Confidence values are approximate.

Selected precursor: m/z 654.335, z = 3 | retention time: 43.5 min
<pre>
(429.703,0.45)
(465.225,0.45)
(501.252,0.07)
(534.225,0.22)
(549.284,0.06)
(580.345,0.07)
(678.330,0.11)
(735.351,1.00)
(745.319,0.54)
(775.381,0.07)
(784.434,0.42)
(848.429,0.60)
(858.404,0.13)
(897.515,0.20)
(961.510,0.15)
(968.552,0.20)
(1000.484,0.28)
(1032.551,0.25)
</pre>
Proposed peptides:
1) M(+15.99)SDIAPNLAALIGEM(+15.99)VGAR, 0.99
Mods: oxidation on M1 and oxidation on M15
Elemental formula: C82H141N23O28S2
Precursor neutral mass: 1959.983 Da
Annotation: y5 (549.284), y6 +E (678.330), y7 +G (735.351), y8 +I (848.429), y9 +L (961.510), y10 +A (1032.551), b5 (534.225), b7 +PN (745.319), b8 +L (858.404), b10 +AA (1000.484), y8-CH4SO (784.434), y9-CH4SO (897.515), y10-CH4SO (968.552), PNLAAL internal (580.345)

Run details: organism=Arabidopsis thaliana. Experimental condition: strain: Col-0; time: 2.5 weeks growth; medium: soil, 16 hour photoperiod. Enzyme used for proteolysis: trypsin. Recorded on Q Exactive.